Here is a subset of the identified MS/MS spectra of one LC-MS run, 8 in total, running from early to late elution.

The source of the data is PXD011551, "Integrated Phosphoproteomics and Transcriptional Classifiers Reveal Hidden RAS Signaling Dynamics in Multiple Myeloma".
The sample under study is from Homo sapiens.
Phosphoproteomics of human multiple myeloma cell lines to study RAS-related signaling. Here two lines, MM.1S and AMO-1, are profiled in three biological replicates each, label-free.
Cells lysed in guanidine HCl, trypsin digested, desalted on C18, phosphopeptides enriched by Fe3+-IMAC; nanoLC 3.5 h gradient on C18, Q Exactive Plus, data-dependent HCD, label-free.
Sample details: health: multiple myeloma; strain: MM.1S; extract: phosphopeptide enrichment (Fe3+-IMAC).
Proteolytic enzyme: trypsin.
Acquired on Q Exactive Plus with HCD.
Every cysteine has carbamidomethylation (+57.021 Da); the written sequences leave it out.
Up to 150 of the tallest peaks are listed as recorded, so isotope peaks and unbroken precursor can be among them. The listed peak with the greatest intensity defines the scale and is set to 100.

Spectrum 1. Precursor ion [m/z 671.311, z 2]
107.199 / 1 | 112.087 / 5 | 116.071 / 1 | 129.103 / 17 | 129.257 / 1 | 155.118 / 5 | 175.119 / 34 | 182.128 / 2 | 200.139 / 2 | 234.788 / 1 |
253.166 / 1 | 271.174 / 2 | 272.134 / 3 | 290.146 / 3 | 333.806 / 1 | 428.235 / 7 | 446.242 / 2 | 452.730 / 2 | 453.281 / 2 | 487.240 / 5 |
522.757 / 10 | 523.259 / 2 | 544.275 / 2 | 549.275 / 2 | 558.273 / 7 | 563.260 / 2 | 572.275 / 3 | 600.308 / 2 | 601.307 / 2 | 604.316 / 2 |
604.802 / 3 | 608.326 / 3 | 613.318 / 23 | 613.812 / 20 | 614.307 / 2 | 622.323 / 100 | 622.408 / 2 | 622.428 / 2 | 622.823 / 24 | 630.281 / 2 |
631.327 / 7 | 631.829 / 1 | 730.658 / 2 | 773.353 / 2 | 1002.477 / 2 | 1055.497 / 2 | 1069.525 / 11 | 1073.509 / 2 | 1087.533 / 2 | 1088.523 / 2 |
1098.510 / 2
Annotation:
| m/z | ion |
|---|---|
| 622.32 | parent-H3PO4 2+ |
| 175.12 | y1 |
| 622.82 | parent-H3PO4 2+ iso1 |
| 1069.53 | b10-H3PO4 |
| 522.76 | y9-H3PO4 2+ |
| 558.27 | y10-H3PO4 2+ |
| 428.24 | y3-H2O |
| 112.09 | Imm-R-NH3 |
| 487.24 | y8-H3PO4 2+ |
| 272.13 | y2-H2O |
| 290.15 | y2 |
| 446.24 | y3 |
| 453.28 | b5-H3PO4 |
| 773.35 | y6-H2O |
| 271.17 | b3 |
| 200.14 | b2 |
| 523.26 | y9-H3PO4 2+ iso1 |
| 452.73 | y7 2+ |
| 182.13 | b2-H2O |
| 253.17 | b3-H2O |
Proposed peptide: KAAS[+79.9663]LTEDRDR (prob. 0.85) or KAASLT[+79.9663]EDRDR (prob. 0.10)
Matched intensity: 65%; Cleavages seen: 6 of 10; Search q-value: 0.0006

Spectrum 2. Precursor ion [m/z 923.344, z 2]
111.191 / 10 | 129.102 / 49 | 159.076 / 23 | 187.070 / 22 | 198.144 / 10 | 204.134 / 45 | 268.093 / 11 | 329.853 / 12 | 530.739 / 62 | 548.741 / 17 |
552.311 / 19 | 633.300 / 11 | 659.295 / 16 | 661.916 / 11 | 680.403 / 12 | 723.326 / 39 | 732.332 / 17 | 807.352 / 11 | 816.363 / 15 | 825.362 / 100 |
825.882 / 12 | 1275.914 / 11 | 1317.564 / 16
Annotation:
| m/z | ion |
|---|---|
| 129.10 | y1-H2O |
| 204.13 | y2 |
| 159.08 | a2 |
| 187.07 | b2 |
| 552.31 | y5 |
| 680.40 | y6 |
| 633.30 | y11-H3PO4 2+ |
Proposed peptide: GEES[+79.9663]S[+79.9663]EEEEKGYKGK (prob. 0.90)
Matched intensity: 33%; Cleavages seen: 4 of 14; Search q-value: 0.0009

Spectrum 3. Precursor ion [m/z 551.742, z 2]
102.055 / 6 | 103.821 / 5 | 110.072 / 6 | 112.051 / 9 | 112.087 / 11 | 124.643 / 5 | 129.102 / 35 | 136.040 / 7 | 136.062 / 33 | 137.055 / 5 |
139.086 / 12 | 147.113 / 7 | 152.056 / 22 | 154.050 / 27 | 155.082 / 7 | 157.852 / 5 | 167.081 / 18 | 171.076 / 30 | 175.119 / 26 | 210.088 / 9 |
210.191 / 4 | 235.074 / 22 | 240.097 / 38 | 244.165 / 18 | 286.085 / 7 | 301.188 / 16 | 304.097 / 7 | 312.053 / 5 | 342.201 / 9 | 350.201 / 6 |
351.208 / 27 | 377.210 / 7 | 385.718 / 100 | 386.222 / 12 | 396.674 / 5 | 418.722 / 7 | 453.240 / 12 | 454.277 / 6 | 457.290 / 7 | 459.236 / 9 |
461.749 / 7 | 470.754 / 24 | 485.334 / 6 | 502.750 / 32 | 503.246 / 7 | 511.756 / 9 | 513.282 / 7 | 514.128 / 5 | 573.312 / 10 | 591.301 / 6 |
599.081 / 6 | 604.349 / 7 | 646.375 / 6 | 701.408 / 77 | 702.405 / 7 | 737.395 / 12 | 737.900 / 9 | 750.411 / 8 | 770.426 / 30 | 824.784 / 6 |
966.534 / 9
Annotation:
| m/z | ion |
|---|---|
| 385.72 | y7-H3PO4 2+ |
| 701.41 | y6 |
| 129.10 | y1-H2O |
| 502.75 | parent-H3PO4 2+ |
| 770.43 | y7-H3PO4 |
| 171.08 | b2-CH4SO |
| 351.21 | y6 2+ |
| 235.07 | b2 |
| 244.17 | y2 |
| 301.19 | y3 |
| 386.22 | y7-H3PO4 2+ iso1 |
| 112.09 | Imm-R-NH3 |
| 459.24 | y8-H3PO4 2+ |
| 702.41 | y6 iso1 |
| 155.08 | int(GP) |
| 304.10 | b3-H3PO4 |
| 147.11 | y1 |
| 457.29 | y4 |
Proposed peptide: SM[+15.9949]S[+79.9663]PFRGPK (prob. 0.99)
Matched intensity: 51%; Cleavages seen: 6 of 8; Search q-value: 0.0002

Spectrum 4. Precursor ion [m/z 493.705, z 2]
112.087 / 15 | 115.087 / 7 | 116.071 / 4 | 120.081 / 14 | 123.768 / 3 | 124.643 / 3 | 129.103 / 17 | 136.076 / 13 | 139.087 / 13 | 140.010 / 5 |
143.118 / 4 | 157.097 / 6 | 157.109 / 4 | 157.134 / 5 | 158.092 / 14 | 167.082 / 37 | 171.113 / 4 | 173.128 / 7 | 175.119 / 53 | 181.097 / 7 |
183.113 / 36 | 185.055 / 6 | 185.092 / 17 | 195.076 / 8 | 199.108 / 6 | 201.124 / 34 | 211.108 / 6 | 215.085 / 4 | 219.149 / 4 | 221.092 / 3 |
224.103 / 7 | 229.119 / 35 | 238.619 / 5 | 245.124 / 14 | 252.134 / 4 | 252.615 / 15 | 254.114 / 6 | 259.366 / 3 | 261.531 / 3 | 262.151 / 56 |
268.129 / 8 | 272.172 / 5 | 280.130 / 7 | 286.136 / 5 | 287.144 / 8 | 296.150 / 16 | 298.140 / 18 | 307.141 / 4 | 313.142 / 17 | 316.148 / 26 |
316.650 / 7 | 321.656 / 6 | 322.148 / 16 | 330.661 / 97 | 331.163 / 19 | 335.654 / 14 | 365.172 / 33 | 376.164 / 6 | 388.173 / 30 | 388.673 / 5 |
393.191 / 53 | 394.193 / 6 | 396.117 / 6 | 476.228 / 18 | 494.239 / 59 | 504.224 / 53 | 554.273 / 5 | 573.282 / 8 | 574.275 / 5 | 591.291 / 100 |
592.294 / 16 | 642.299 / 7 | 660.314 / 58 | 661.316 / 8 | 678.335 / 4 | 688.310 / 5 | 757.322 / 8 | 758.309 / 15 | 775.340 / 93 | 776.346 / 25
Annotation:
| m/z | ion |
|---|---|
| 591.29 | y5 |
| 330.66 | y6-H3PO4 2+ |
| 775.34 | y7-H3PO4 |
| 660.31 | y6-H3PO4 |
| 262.15 | y2 |
| 175.12 | y1 |
| 393.19 | y3 |
| 229.12 | b2 |
| 201.12 | a2 |
| 388.17 | y7-H3PO4 2+ |
| 776.35 | y7-H3PO4 iso1 |
| 331.16 | y6-H3PO4 2+ iso1 |
| 476.23 | y4-H2O |
| 298.14 | b3-H3PO4 |
| 296.15 | y5 2+ |
| 592.29 | y5 iso1 |
| 112.09 | Imm-R-NH3 |
| 245.12 | y2-NH3 |
| 158.09 | y1-NH3 |
| 661.32 | y6-H3PO4 iso1 |
| 287.14 | y5-H2O 2+ |
| 573.28 | y5-H2O |
| 181.10 | int(PT-H2O) |
| 211.11 | b2-H2O |
| 394.19 | y3 iso1 |
| 376.16 | y3-NH3 |
| 199.11 | int(PT) |
| 396.12 | b3 |
| 388.67 | y7-H3PO4 2+ iso1 |
| 238.62 | y4-H2O 2+ |
| 171.11 | int(PT-CO) |
| 157.11 | y1-H2O |
Proposed peptide: LDS[+79.9663]PTMSR (prob. 0.99)
Matched intensity: 60%; Cleavages seen: 5 of 7; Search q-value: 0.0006

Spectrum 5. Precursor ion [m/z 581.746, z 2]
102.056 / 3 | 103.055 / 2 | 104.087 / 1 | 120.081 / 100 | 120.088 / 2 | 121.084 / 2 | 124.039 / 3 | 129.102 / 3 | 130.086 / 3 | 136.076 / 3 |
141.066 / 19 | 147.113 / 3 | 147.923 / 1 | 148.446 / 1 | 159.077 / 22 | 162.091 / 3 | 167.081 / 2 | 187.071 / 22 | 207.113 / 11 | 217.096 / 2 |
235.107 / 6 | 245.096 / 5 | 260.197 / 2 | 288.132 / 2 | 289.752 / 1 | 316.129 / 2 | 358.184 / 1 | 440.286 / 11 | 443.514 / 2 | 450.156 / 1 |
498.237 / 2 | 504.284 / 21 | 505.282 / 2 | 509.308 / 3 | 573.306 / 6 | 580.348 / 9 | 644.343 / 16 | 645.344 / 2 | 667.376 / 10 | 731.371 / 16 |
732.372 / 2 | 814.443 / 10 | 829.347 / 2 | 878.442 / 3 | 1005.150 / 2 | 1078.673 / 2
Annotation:
| m/z | ion |
|---|---|
| 120.08 | Imm-F |
| 187.07 | b2 |
| 159.08 | a2 |
| 504.28 | y4 |
| 644.34 | y6-H3PO4 |
| 731.37 | y7-H3PO4 |
| 440.29 | y4-CH4SO |
| 207.11 | int(FS-CO) |
| 235.11 | int(FS) |
| 573.31 | y5-H3PO4 |
| 245.10 | int(PM[+15.9949]) |
| 130.09 | y1-NH3 |
| 129.10 | y1-H2O |
| 147.11 | y1 |
| 878.44 | y8-H3PO4 |
| 102.06 | Imm-E |
| 217.10 | int(FS-H2O) |
| 732.37 | y7-H3PO4 iso1 |
| 260.20 | y2 |
| 829.35 | y7 |
| 121.08 | Imm-F iso1 |
| 645.34 | y6-H3PO4 iso1 |
| 316.13 | b3-H2O |
Proposed peptide: GEFSAS[+79.9663]PM[+15.9949]LK (prob. 0.99)
Matched intensity: 76%; Cleavages seen: 5 of 9

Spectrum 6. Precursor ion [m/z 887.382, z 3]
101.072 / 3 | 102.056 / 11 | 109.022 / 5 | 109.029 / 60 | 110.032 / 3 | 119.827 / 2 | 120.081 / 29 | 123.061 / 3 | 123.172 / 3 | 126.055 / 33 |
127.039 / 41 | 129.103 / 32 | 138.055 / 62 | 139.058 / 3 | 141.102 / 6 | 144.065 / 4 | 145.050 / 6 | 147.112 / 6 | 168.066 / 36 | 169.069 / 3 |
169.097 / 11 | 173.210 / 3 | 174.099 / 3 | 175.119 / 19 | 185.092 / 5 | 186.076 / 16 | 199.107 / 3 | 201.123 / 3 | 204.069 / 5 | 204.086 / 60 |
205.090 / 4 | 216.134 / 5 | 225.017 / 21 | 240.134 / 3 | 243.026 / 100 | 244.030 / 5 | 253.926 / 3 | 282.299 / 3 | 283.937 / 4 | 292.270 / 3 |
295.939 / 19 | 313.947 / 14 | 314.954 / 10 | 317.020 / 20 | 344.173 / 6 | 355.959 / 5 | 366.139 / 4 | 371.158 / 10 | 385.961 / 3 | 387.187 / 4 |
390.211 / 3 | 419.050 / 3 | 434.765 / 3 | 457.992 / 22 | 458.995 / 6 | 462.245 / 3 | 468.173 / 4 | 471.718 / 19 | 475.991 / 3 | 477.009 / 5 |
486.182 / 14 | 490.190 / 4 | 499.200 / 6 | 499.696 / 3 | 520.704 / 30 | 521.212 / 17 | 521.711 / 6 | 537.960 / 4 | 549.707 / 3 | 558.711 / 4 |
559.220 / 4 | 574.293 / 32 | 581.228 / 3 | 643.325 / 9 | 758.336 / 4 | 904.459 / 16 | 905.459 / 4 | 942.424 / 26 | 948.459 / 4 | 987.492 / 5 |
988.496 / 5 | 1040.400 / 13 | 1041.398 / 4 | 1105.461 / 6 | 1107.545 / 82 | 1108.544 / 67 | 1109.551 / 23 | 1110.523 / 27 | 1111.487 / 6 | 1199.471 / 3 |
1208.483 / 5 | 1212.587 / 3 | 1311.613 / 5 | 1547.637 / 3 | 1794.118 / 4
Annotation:
| m/z | ion |
|---|---|
| 574.29 | y5 |
| 520.70 | y9 2+ |
| 120.08 | Imm-F |
| 1110.52 | y11-H3PO4 |
| 942.42 | y9-H3PO4 |
| 471.72 | y9-H3PO4 2+ |
| 175.12 | y1 |
| 486.18 | int(PGTDD) |
| 1040.40 | y9 |
| 102.06 | Imm-E |
| 371.16 | int(PGTD) |
| 1105.46 | b11 |
| 216.13 | b2 |
| 1208.48 | y11 |
| 1041.40 | y9 iso1 |
| 758.34 | y7-H3PO4 |
| 101.07 | Imm-Q |
| 390.21 | y3 |
| 199.11 | b2-NH3 |
Proposed peptide: SKETSSPGTDDVFTPAPSDS[+79.9663]PSSQR (prob. 0.85) or something else (prob. 0.15)
Matched intensity: 21%; Cleavages seen: 7 of 24

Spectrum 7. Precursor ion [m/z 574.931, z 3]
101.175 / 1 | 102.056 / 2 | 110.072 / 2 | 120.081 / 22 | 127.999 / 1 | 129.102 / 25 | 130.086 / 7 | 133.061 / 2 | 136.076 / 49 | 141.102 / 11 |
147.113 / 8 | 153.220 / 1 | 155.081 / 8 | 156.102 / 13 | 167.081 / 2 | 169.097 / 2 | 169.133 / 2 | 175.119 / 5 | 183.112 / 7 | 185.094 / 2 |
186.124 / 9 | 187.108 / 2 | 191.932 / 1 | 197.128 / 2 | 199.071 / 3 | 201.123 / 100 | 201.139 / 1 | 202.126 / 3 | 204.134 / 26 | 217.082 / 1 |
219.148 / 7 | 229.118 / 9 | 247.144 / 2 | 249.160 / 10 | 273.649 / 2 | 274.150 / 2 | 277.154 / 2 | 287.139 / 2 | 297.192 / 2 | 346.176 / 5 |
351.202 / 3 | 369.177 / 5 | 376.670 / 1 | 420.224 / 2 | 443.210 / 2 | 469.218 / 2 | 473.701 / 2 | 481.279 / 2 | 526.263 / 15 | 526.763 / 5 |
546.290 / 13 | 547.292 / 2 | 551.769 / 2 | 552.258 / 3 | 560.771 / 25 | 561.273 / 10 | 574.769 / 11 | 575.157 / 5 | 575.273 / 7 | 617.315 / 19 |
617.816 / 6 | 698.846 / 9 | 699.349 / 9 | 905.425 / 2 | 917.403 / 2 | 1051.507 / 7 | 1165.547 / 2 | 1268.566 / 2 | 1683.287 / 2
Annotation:
| m/z | ion |
|---|---|
| 201.12 | a2 |
| 136.08 | Imm-Y |
| 204.13 | y2 |
| 560.77 | y11-H3PO4 2+ |
| 129.10 | y1-H2O |
| 120.08 | Imm-F |
| 617.32 | y12-H3PO4 2+ |
| 526.26 | y10 2+ |
| 561.27 | y11-H3PO4 2+ iso1 |
| 249.16 | int(IY-CO) |
| 229.12 | b2 |
| 698.85 | y13-H3PO4 2+ |
| 699.35 | y13-H3PO4 2+ iso1 |
| 186.12 | y2-H2O |
| 147.11 | y1 |
| 130.09 | y1-NH3 |
| 1051.51 | y10 |
| 617.82 | y12-H3PO4 2+ iso1 |
| 526.76 | y10 2+ iso1 |
| 202.13 | a2 iso1 |
| 351.20 | y3 |
| 187.11 | y2-NH3 |
| 277.15 | int(IY) |
| 469.22 | y9-NH3 2+ |
| 420.22 | y8 2+ |
Proposed peptide: DIYLS[+79.9663]PDRTGSSFGK (prob. 0.99)
Matched intensity: 71%; Cleavages seen: 6 of 14

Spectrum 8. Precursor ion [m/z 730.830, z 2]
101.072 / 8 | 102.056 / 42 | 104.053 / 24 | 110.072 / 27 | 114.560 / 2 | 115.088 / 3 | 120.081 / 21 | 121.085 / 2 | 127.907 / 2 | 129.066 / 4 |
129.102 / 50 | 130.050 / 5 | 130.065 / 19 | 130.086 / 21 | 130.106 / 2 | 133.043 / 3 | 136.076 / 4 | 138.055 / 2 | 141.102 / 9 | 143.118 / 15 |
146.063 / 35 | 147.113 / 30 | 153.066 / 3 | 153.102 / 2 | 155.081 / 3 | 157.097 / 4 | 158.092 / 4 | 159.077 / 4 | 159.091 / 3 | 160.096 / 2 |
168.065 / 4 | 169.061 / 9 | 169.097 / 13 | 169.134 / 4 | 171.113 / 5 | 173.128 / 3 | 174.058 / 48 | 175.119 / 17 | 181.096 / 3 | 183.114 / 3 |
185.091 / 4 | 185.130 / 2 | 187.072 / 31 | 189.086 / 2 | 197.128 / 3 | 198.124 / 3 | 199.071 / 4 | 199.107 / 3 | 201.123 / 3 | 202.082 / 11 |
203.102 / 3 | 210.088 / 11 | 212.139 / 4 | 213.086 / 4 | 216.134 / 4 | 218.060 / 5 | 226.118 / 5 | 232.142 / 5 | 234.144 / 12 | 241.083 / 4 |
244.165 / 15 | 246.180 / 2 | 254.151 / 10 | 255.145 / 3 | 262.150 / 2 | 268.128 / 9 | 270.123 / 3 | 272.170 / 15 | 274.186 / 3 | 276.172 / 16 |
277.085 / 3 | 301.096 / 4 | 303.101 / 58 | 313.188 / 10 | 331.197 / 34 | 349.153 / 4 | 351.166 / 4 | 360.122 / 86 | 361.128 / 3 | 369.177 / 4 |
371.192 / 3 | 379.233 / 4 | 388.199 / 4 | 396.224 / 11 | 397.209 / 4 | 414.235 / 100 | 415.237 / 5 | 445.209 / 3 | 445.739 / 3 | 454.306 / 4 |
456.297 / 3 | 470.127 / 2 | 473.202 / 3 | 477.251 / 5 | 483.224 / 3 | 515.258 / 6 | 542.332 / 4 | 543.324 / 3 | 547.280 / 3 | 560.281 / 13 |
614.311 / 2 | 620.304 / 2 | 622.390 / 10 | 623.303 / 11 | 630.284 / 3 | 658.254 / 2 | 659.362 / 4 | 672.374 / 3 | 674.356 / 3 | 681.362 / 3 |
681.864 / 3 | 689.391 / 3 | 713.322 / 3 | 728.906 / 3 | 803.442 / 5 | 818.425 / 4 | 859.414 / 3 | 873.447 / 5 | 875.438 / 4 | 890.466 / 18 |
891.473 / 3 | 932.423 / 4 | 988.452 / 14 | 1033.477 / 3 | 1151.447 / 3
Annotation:
| m/z | ion |
|---|---|
| 414.24 | y4-H3PO4 |
| 360.12 | b3 |
| 303.10 | b2 |
| 129.10 | y1-H2O |
| 174.06 | b1 |
| 102.06 | Imm-E |
| 146.06 | a1 |
| 331.20 | y3 |
| 187.07 | int(EG) |
| 147.11 | y1 |
| 104.05 | Imm-M |
| 120.08 | Imm-F |
| 130.09 | y1-NH3 |
| 890.47 | y8-H3PO4 |
| 276.17 | int(FK) |
| 143.12 | int(GI-CO) |
| 988.45 | y8 |
| 234.14 | y2 |
| 202.08 | int(SN) |
| 313.19 | y3-H2O |
| 169.06 | int(EG-H2O) |
| 415.24 | y4-H3PO4 iso1 |
| 171.11 | int(GI) |
| 803.44 | y7-H3PO4 |
| 349.15 | int(SNF) |
| 216.13 | y2-H2O |
| 185.09 | int(PS) |
| 157.10 | int(PS-CO) |
| 932.42 | b8-NH3 |
| 542.33 | y5-H3PO4 |
| 159.08 | int(EG-CO) |
| 445.74 | y8-H3PO4 2+ |
| 473.20 | b4 |
| 445.21 | a4 |
| 361.13 | b3 iso1 |
| 173.13 | int(IS-CO) |
| 689.39 | y6-H3PO4 |
| 891.47 | y8-H3PO4 iso1 |
| 201.12 | int(IS) |
| 183.11 | int(IS-H2O) |
| 121.09 | Imm-F iso1 |
Proposed peptide: [+42.0106]-MEGISNFKT[+79.9663]PSK (prob. 0.99)
Matched intensity: 64%; Cleavages seen: 7 of 11